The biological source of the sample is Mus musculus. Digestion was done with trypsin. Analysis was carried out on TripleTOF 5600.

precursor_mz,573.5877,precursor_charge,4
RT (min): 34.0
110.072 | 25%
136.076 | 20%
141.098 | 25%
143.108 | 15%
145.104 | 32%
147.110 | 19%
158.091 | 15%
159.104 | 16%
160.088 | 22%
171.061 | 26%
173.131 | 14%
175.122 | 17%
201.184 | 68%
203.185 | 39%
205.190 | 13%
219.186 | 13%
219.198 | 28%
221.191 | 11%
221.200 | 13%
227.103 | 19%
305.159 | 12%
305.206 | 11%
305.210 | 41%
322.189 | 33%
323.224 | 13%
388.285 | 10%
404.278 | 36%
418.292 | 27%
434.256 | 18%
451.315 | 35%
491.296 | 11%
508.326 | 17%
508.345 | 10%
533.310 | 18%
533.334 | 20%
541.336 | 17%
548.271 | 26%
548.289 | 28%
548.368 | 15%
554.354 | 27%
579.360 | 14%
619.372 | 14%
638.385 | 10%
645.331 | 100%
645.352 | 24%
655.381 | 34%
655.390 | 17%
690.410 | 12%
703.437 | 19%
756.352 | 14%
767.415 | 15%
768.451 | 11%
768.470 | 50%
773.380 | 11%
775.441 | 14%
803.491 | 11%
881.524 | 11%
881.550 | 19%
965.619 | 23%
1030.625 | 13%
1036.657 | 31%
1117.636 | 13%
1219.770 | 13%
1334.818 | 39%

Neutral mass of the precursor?
Subtract 1.00728 from the m/z and multiply the result by 4: 2290.322 Da.

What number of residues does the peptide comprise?
Length: 15 residues.

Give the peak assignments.
y1 175.122, y2 322.189, y4 548.289, y5 645.331, y6 773.380, b1 418.292, b2 533.334, b3 965.619, b4 1036.657, b5++ 554.354, b7 1334.818, b8++ 703.437, y1-NH3 158.091, y2-NH3 305.159, internal-DK[iTRAQ8plex]A 619.372, internal-DK[iTRAQ8plex]AA 690.410, tag ion 305.210

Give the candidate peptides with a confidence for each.
[iTRAQ8plex]-LDK[iTRAQ8plex]AALNALQPPEFR
ID confidence: very strong, 99%
Other possibilities: none close

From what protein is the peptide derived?
Vacuolar ATPase assembly integral membrane protein Vma21 (Vma21, Q78T54), residues 4 to 18.

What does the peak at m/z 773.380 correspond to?
You are looking at y6 at m/z 773.380, which corresponds to the last 6 residues (QPPEFR), charge 1+.

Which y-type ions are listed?
y1, y2, y4, y5 and y6.

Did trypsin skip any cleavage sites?
Uncut after K3; total 1.